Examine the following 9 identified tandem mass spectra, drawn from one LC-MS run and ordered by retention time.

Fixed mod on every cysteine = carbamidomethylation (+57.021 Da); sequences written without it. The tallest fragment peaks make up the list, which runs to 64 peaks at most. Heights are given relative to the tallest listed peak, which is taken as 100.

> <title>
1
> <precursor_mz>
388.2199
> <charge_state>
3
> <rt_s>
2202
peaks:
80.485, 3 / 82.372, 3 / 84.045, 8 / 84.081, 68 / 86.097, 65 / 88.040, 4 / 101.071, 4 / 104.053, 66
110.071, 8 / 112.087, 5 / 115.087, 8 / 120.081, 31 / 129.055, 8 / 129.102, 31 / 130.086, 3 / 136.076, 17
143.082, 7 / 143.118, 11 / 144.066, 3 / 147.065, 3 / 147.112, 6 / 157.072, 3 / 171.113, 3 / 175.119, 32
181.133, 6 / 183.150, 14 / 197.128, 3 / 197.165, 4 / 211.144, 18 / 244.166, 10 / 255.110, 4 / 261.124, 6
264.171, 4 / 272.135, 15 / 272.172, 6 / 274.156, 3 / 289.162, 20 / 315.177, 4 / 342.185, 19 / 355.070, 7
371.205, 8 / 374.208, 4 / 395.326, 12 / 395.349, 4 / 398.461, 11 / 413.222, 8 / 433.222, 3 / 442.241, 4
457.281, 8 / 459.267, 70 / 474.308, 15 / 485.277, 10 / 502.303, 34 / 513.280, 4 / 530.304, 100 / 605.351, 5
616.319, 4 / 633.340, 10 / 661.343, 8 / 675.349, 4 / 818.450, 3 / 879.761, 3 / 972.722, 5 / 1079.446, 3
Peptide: KYPLMAAVNR (0.99)
Backbone bonds with an ion: 5 of 9
Peak assignments:
m/z 530.304: y5
m/z 459.267: y4
m/z 84.081: K-NH3 immonium
m/z 104.053: M immonium
m/z 86.097: L/I immonium
m/z 502.303: b4
m/z 175.119: y1
m/z 289.162: y2
m/z 342.185: internal-PLM
m/z 211.144: internal-PL
m/z 136.076: Y immonium
m/z 272.135: y2-NH3
m/z 474.308: a4
m/z 183.150: internal-PL-CO
m/z 143.118: internal-AV-CO
m/z 485.277: b4-NH3
m/z 633.340: b5
m/z 413.222: internal-PLMA
m/z 115.087: internal-AA-CO
m/z 371.205: b3-H2O
m/z 661.343: y6
m/z 143.082: internal-AA
m/z 261.124: internal-YP
m/z 112.087: R-NH3 immonium
m/z 605.351: a5
m/z 374.208: internal-YPL
m/z 264.171: a2
m/z 616.319: b5-NH3
m/z 442.241: y4-NH3
m/z 513.280: y5-NH3
m/z 171.113: internal-AV
m/z 274.156: b2-H2O

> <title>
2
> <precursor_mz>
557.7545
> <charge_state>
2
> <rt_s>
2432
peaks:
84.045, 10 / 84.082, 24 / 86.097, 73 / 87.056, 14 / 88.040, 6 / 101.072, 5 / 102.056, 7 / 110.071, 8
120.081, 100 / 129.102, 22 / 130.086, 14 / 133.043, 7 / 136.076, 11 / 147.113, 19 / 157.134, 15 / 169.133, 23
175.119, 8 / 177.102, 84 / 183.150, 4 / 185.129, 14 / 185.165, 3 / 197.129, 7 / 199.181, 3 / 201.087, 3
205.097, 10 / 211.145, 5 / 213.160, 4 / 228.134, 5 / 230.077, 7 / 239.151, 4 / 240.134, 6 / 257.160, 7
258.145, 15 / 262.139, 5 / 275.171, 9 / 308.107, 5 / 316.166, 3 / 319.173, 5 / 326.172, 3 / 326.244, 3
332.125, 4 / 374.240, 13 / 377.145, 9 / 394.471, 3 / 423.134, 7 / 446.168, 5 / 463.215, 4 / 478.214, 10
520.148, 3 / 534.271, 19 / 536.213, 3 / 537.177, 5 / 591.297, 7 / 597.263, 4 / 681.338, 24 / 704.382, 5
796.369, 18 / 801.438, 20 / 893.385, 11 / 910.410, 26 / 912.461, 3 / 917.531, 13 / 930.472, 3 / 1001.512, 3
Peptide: GFNDFCVQK (0.99)
Backbone bonds with an ion: 7 of 8
Peak assignments:
m/z 120.081: F immonium
m/z 177.102: a2
m/z 910.410: y7
m/z 84.082: K-NH3 immonium
m/z 681.338: y5
m/z 129.102: y1-H2O
m/z 147.113: y1
m/z 534.271: y4
m/z 796.369: y6
m/z 258.145: y2-NH3
m/z 87.056: N immonium
m/z 130.086: y1-NH3
m/z 374.240: y3
m/z 893.385: y7-NH3
m/z 205.097: b2
m/z 84.045: Q-NH3 immonium
m/z 275.171: y2
m/z 377.145: internal-FND
m/z 257.160: y2-H2O
m/z 133.043: C(cam) immonium
m/z 423.134: internal-DFC
m/z 230.077: internal-ND
m/z 88.040: D immonium
m/z 537.177: internal-NDFC
m/z 308.107: internal-FC
m/z 228.134: internal-VQ
m/z 101.072: Q immonium
Looks chimeric with: IAEPLLTDDK (2+), giving b2 185.129, y2 262.139, y4 478.214, y5 591.297, y6 704.382, y7 801.438, y8 930.472, y9 1001.512

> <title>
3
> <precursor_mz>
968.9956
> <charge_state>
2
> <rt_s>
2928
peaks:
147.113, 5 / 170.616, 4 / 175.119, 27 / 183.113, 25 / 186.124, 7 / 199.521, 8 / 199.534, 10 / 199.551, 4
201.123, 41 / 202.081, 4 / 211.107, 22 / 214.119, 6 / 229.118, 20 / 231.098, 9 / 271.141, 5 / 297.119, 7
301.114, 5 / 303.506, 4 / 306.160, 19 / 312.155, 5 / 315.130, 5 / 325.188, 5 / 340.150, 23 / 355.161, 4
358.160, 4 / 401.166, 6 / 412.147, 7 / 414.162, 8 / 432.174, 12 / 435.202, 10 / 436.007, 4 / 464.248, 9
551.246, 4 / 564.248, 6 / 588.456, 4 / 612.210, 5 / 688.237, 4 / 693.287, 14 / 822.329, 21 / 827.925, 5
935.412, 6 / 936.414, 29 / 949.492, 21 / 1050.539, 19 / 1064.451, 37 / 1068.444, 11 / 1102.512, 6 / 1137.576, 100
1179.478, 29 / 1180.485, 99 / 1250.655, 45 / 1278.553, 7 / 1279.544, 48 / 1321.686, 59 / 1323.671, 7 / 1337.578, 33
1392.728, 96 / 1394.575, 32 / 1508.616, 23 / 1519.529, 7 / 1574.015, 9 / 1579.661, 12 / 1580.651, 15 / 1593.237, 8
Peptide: TENSIAAISTTGVVESTTR (0.99)
Backbone bonds with an ion: 10 of 18
Peak assignments:
m/z 1137.576: y11
m/z 1392.728: y14
m/z 1321.686: y13
m/z 1250.655: y12
m/z 175.119: y1
m/z 949.492: y9
m/z 1050.539: y10
m/z 432.174: b4
m/z 231.098: b2
m/z 464.248: y4
m/z 414.162: b4-H2O
Looks chimeric with: EVEANDVDEIEEEEMR (2+), giving b2 229.118, y2 306.160, b3 358.160, y3 435.202, y4 564.248, y5 693.287, y6 822.329, y7 935.412, y8 1064.451, y9 1179.478, y10 1278.553

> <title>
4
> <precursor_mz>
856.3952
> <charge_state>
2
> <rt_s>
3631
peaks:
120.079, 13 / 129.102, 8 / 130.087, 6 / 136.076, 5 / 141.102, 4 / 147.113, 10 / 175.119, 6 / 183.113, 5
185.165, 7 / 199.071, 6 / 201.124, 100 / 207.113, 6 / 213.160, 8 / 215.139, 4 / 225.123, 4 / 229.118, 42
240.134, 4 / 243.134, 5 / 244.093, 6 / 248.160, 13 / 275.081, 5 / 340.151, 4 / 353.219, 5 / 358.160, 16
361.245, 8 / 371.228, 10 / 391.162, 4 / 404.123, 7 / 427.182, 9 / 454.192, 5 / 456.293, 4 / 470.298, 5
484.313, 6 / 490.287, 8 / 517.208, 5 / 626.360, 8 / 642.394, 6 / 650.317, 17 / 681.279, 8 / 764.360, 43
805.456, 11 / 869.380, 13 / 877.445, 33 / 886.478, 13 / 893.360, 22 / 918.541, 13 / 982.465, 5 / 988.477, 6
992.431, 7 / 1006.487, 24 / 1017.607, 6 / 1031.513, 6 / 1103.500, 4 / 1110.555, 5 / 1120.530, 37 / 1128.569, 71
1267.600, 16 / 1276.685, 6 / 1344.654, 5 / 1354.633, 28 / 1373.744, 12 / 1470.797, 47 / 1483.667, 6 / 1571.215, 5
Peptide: DLESFNELNCELTK (0.99)
Backbone bonds with an ion: 12 of 13
Source protein: Glucose-6-phosphate 1-dehydrogenase (A0A5K4F9P4)
Protein positions: 173-186
Organism: Schistosoma mansoni
Peak assignments:
m/z 201.124: a2
m/z 764.360: y6
m/z 229.118: b2
m/z 1120.530: y9
m/z 877.445: y7
m/z 1354.633: y11
m/z 1006.487: y8
m/z 650.317: y5
m/z 358.160: b3
m/z 1267.600: y10
m/z 248.160: y2
m/z 120.079: F immonium
m/z 147.113: y1
m/z 427.182: b4-H2O
m/z 490.287: y4
m/z 129.102: y1-H2O
m/z 361.245: y3
m/z 404.123: internal-NCE
m/z 244.093: internal-NE
m/z 130.087: y1-NH3
m/z 988.477: y8-H2O
m/z 1483.667: y12
m/z 275.081: internal-NC
m/z 517.208: internal-ELNC
m/z 243.134: internal-LE
m/z 1103.500: y9-NH3
m/z 225.123: internal-LE-H2O
m/z 340.151: b3-H2O
m/z 391.162: internal-FNE
m/z 215.139: internal-LT
Looks chimeric with: IQPPSGDVLYSVPALR (2+), giving y1 175.119, y4 456.293, y6 642.394, y7 805.456, y8 918.541, y9 1017.607, y12 1276.685, y13 1373.744, y14 1470.797

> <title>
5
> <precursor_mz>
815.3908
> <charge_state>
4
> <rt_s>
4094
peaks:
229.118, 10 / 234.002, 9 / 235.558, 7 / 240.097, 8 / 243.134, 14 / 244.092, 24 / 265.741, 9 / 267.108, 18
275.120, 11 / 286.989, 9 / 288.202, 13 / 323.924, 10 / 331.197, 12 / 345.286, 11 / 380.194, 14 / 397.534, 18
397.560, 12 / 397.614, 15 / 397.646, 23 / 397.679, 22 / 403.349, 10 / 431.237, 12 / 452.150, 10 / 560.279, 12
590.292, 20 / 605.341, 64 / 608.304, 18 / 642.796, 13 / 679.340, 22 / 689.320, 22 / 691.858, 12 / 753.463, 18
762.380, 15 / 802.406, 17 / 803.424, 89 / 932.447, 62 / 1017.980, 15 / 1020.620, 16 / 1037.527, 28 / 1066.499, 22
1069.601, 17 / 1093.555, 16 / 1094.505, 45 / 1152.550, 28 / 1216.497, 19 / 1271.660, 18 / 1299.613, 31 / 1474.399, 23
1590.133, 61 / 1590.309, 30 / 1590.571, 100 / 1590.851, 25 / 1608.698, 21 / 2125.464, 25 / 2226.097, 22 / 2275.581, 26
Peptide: EHLLDATDQAVQDTLDGHFDYAGSLEELR (0.90)
Backbone bonds with an ion: 11 of 28
Peak assignments:
m/z 803.424: y7
m/z 1094.505: b10
m/z 1299.613: y11
m/z 1037.527: y9
m/z 1152.550: y10
m/z 679.340: b6
m/z 689.320: y18³⁺
m/z 590.292: b5-H2O
m/z 608.304: b5
m/z 267.108: b2
m/z 762.380: b7-H2O
m/z 380.194: b3
m/z 288.202: y2
Looks chimeric with: RLLEQISDLSDQLELEEQQR (3+), giving y3 431.237, y4 560.279, b6 753.463, y6 802.406

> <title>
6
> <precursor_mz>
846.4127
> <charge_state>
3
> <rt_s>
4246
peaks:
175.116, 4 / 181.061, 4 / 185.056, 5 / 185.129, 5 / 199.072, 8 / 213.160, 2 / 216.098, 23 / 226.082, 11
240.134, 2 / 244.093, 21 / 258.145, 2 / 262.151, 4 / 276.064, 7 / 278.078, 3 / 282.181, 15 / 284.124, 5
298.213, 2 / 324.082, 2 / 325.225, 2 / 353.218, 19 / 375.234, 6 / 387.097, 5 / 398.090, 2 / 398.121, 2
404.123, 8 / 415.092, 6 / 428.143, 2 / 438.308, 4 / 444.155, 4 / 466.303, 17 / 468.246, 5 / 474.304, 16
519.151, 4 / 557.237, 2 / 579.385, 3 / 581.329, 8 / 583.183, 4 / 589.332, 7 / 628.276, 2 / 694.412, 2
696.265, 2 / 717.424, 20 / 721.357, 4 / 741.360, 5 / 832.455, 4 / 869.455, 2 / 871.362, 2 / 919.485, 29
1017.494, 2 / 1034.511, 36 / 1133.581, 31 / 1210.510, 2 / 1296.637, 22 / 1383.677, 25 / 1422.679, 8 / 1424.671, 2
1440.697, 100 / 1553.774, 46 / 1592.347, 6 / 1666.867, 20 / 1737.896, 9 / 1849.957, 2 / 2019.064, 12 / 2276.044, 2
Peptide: NECDPALALLGSYVDSDKDVLSR (0.99)
Backbone bonds with an ion: 19 of 22
Peak assignments:
m/z 1440.697: y13
m/z 1553.774: y14
m/z 1034.511: y9
m/z 1133.581: y10
m/z 919.485: y8
m/z 1383.677: y12
m/z 216.098: a2
m/z 1296.637: y11
m/z 244.093: b2
m/z 1666.867: y15
m/z 717.424: y6
m/z 353.218: internal-PALA
m/z 466.303: internal-PALAL
m/z 474.304: y4
m/z 282.181: internal-PAL
m/z 2019.064: y19
m/z 226.082: b2-H2O
m/z 1737.896: y16
m/z 404.123: b3
m/z 1422.679: y13-H2O
m/z 276.064: internal-CD
m/z 589.332: y5
m/z 375.234: y3
m/z 284.124: internal-DPA
m/z 185.129: internal-AL
m/z 387.097: b3-NH3
m/z 262.151: y2
m/z 175.116: y1
m/z 519.151: b4
m/z 444.155: internal-CDPA
m/z 832.455: y7
m/z 579.385: internal-PALALL
m/z 869.455: y16²⁺
m/z 871.362: b8
m/z 1017.494: y9-NH3
m/z 298.213: internal-LAL
m/z 258.145: internal-LGS
m/z 213.160: internal-VL
m/z 240.134: internal-LGS-H2O

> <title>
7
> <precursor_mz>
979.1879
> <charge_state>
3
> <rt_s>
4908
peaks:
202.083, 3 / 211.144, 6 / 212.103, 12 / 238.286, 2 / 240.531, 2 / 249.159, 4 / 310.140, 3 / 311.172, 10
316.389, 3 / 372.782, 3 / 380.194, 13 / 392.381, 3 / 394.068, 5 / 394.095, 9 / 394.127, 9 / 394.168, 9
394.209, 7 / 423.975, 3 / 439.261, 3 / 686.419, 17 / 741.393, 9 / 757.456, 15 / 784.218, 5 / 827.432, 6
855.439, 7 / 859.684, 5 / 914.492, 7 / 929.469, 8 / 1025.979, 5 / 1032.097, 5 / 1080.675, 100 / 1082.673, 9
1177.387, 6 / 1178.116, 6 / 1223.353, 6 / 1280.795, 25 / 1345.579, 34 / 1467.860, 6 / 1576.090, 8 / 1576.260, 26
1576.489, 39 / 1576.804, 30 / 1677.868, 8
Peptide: HLDYLVNCSNEPNVSIPLLAGLLVER (0.90)
Backbone bonds with an ion: 7 of 25
Source protein: Putative phosphatidylinositol-binding clathrin assembly protein (A0A3Q0KRJ1)
Protein positions: 57-82
Organism: Schistosoma mansoni
Peak assignments:
m/z 1080.675: y10
m/z 1345.579: b11
m/z 1280.795: y12
m/z 686.419: y6
m/z 757.456: y7
m/z 212.103: internal-PN
m/z 311.172: internal-PNV
m/z 741.393: b6
m/z 855.439: b7
m/z 211.144: internal-IP
m/z 202.083: internal-SN

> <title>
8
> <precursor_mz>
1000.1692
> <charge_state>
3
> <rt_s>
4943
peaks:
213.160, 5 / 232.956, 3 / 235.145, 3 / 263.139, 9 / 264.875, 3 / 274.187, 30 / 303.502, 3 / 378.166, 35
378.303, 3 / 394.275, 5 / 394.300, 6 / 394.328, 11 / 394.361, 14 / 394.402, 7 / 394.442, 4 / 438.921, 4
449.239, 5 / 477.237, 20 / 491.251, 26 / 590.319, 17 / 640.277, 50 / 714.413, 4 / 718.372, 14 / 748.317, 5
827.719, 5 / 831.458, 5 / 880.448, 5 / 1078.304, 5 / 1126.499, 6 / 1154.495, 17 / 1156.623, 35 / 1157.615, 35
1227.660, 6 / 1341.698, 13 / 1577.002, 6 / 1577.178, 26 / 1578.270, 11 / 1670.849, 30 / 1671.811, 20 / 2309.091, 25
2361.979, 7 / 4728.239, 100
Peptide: VDYVLVPPICGDPTMNAPVEILESDVR (0.90)
Backbone bonds with an ion: 10 of 26
Source protein: TPR_REGION domain-containing protein (A0A3Q0KRJ2)
Protein positions: 145-171
Organism: Schistosoma mansoni
Peak assignments:
m/z 640.277: internal-PPICGD
m/z 1156.623: b10
m/z 378.166: b3
m/z 274.187: y2
m/z 1670.849: y15
m/z 491.251: internal-DYVL
m/z 477.237: b4
m/z 590.319: b5
m/z 718.372: y6
m/z 1341.698: y12
m/z 1227.660: y11
m/z 449.239: a4
m/z 831.458: y7

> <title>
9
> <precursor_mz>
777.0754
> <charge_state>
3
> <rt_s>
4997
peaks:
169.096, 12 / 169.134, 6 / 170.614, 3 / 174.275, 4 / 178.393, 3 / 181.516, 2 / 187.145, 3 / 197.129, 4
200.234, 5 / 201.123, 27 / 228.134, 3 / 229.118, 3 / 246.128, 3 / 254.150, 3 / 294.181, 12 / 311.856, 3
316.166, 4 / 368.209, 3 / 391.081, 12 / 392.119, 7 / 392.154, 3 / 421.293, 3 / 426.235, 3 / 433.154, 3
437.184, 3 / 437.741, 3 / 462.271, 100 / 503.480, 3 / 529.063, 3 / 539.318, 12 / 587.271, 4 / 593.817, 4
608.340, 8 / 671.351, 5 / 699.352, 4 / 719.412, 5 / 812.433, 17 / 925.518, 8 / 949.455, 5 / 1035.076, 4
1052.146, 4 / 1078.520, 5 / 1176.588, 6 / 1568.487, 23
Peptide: DIPVGTALCIIVQDDSAVPAFK (0.90)
Backbone bonds with an ion: 6 of 21
Peak assignments:
m/z 462.271: y4
m/z 201.123: a2
m/z 294.181: y2
m/z 169.096: internal-PA
m/z 539.318: internal-PVGTAL
m/z 1176.588: y11
m/z 169.134: internal-PV-CO
m/z 949.455: y9
m/z 719.412: y7
m/z 316.166: internal-PAF
m/z 197.129: internal-PV
m/z 426.235: internal-PVGTA
m/z 254.150: internal-PVG
m/z 228.134: internal-VQ
m/z 229.118: b2

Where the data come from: The biological source of the sample is Schistosoma mansoni. Experimental condition: material: esophageal fragment; time: adult, 45 days after mouse infection. The protein sample was treated with trypsin for digestion.